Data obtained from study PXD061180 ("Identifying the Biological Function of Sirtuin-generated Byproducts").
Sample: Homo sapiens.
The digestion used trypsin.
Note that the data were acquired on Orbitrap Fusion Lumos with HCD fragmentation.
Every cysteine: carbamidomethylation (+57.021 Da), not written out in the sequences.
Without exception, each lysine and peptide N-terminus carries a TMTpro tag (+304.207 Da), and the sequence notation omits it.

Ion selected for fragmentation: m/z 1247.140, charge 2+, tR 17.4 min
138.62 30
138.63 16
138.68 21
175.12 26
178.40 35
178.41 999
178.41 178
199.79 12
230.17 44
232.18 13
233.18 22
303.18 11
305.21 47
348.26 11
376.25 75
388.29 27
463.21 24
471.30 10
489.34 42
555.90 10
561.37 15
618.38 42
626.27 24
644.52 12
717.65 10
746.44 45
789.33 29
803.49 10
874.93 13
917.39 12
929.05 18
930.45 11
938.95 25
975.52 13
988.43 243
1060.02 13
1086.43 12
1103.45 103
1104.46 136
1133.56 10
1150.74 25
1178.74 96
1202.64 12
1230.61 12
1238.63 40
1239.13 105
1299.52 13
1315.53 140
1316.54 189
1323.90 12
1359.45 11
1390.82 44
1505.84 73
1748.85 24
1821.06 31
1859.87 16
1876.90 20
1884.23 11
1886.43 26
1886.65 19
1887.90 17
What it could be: {"ALEQKPDDAQYYCQR": "confident, 99%"}
Modifications: only the fixed ones | Molecular formula: C96[13C]14H171N25[15N]4O34S | Calculated mass: 2492.2615 Da | Intensity explained: 47% | Bonds covered: 13 of 14 | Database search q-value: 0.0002 | Protein's organism: Homo sapiens | Residues the ladder does not order: P6-D7
Marked peaks:
- y1, 175.12
- y2, 303.18
- tag ion, 305.21
- a1, 348.26
- b1, 376.25
- y3, 463.21
- b2, 489.34
- b3, 618.38
- y4, 626.27
- b4, 746.44
- y5, 789.33
- internal LEQK, 803.49
- y6, 917.39
- y7, 988.43
- y8-17, 1086.43
- y8, 1103.45
- y8 13C, 1104.46
- a5, 1150.74
- b5, 1178.74
- p-17(2+), 1238.63
- p-17(2+) 13C, 1239.13
- y10, 1315.53
- y10 13C, 1316.54
- b7, 1390.82
- b8, 1505.84